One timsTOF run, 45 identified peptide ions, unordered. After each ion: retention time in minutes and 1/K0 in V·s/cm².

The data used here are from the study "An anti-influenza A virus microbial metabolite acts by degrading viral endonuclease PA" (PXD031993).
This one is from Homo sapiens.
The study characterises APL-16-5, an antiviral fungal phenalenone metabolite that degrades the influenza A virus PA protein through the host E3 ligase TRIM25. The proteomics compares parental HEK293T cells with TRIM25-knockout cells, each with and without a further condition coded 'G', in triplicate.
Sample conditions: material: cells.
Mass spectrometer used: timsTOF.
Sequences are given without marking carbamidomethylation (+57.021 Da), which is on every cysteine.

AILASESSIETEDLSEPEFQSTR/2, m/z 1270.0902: 56.2 min, 1/K0 1.303
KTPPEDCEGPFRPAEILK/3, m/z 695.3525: 39.2 min, 1/K0 0.861
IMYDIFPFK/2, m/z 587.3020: 77.0 min, 1/K0 0.908
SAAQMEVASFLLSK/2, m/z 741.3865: 70.7 min, 1/K0 1.012
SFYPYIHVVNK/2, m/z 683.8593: 42.2 min, 1/K0 1.004
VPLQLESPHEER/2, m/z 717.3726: 25.0 min, 1/K0 1.011
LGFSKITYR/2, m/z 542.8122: 11.1 min, 1/K0 0.905
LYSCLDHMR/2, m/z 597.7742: 22.7 min, 1/K0 0.937
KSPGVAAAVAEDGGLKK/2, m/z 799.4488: 17.0 min, 1/K0 1.124
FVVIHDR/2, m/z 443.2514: 16.5 min, 1/K0 0.829
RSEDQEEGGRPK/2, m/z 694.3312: 0.2 min, 1/K0 0.920
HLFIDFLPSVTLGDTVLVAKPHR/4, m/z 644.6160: 80.1 min, 1/K0 0.960
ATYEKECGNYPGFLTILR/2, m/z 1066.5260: 63.6 min, 1/K0 1.236
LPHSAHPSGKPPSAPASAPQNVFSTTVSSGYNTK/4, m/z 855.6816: 32.7 min, 1/K0 0.989
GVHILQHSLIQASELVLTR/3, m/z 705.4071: 63.2 min, 1/K0 0.988
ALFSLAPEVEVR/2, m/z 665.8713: 66.7 min, 1/K0 0.967
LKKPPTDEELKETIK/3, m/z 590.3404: 16.3 min, 1/K0 0.902
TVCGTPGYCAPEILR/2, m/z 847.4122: 46.0 min, 1/K0 1.097
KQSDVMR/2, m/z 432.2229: 5.8 min, 1/K0 0.782
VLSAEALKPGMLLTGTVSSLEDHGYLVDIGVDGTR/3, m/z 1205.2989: 82.8 min, 1/K0 1.255
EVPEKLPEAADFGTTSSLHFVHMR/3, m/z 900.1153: 53.6 min, 1/K0 1.168
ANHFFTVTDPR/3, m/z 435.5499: 31.1 min, 1/K0 0.777
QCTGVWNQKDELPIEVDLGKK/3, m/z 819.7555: 52.7 min, 1/K0 1.074
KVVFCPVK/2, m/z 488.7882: 19.0 min, 1/K0 0.849
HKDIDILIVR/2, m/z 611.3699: 35.3 min, 1/K0 0.950
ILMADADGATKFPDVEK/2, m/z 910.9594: 45.2 min, 1/K0 1.188
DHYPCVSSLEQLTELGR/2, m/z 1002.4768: 65.8 min, 1/K0 1.188
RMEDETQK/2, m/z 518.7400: 2.0 min, 1/K0 0.839
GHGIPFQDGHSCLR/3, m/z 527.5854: 21.1 min, 1/K0 0.808
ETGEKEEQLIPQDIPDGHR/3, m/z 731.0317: 32.9 min, 1/K0 0.950
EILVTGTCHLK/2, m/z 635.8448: 25.1 min, 1/K0 0.986
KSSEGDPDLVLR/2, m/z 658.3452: 23.0 min, 1/K0 0.982
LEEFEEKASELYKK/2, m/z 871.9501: 68.8 min, 1/K0 1.199
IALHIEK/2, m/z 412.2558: 19.6 min, 1/K0 0.812
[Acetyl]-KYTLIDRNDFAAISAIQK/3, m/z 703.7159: 52.1 min, 1/K0 0.994
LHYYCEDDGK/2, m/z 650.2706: 10.9 min, 1/K0 0.957
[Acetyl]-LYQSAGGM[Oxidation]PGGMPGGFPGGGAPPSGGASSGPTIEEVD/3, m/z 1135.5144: 51.2 min, 1/K0 1.069
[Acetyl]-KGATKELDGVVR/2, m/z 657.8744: 30.7 min, 1/K0 0.976
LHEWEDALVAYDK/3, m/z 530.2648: 49.6 min, 1/K0 0.830
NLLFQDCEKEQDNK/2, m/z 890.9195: 28.1 min, 1/K0 1.130
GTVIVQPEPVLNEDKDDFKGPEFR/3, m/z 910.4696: 51.0 min, 1/K0 1.062
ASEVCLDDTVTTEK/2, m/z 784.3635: 28.2 min, 1/K0 1.049
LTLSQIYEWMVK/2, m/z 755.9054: 86.2 min, 1/K0 1.022
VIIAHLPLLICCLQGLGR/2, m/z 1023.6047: 83.1 min, 1/K0 1.220
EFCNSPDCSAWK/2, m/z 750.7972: 27.7 min, 1/K0 0.998